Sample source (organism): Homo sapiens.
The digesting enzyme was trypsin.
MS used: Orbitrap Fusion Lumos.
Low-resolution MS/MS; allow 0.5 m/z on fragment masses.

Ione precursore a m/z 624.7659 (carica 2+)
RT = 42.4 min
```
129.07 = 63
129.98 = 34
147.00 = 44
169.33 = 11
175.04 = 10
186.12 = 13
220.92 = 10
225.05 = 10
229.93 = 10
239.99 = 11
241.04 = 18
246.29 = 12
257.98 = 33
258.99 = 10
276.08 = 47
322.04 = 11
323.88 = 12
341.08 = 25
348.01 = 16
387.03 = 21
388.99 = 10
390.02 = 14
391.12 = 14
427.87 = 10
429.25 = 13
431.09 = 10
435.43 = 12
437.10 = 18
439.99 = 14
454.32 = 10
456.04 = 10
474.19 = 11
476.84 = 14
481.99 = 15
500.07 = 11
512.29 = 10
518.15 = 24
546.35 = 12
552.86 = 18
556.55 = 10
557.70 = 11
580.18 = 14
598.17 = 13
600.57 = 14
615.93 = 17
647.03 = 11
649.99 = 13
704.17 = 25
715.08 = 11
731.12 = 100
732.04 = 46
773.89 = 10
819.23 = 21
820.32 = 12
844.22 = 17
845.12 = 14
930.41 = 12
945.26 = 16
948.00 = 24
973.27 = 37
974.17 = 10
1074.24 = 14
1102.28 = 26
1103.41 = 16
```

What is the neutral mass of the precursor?
1247.517 Da = 2 × (m/z − 1.00728).

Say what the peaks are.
[(147.00, "y1"), (276.08, "y2"), (388.99, "y3"), (518.15, "y4"), (704.17, "y6"), (819.23, "y7"), (731.12, "b8"), (973.27, "b10"), (1102.28, "b11"), (257.98, "y2-H2O"), (945.26, "a10"), (129.07, "b2 or y1-H2O"), (615.93, "parent-H2O²⁺"), (732.04, "b8 M+1"), (820.32, "y7 M+1"), (974.17, "b10 M+1"), (1103.41, "b11 M+1")]

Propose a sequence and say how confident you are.
1. AGGDEDGEELEK (prob. 0.99)